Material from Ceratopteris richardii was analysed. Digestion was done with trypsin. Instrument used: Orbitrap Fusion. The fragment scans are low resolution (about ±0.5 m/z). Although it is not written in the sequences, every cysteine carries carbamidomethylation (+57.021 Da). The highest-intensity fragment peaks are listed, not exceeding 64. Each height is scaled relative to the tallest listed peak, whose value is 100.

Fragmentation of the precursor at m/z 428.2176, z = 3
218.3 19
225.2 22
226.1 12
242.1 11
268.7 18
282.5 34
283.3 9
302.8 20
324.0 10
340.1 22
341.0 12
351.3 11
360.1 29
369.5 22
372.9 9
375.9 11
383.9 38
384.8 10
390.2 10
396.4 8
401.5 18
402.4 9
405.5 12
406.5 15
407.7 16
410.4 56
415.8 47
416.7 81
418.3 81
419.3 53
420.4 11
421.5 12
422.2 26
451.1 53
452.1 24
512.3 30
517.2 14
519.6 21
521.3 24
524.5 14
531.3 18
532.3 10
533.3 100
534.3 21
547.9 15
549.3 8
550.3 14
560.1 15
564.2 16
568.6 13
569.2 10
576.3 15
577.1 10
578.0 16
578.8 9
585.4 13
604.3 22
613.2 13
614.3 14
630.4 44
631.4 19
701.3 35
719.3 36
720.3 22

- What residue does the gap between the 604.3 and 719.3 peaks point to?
  The residue matching the gap of 115.0 is aspartate (D), residue mass 115.0.

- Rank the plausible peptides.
  * NHQALDSVEAAK (0.99)

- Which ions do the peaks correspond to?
    218.3 y2
  418.3 y4
  517.2 y5
  604.3 y6
  302.8 y6²⁺
  719.3 y7
  360.1 y7²⁺
  416.7 y8²⁺
  451.1 b4
  564.2 b5
  282.5 b5²⁺
  383.9 b7²⁺
  533.3 b10²⁺
  720.3 y7 iso1

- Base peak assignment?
  Peak m/z 533.3 -> b10²⁺: the first 10 residues (NHQALDSVEA), charge 2+.

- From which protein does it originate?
  Dienelactone hydrolase domain-containing protein (KP509_04G083800, A0A8T2UZ14), residues 124 to 135 (other genes whose proteins hold it: 1).

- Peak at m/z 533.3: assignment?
  What appears at m/z 533.3 is b10²⁺, namely the first 10 residues (NHQALDSVEA), charge 2+.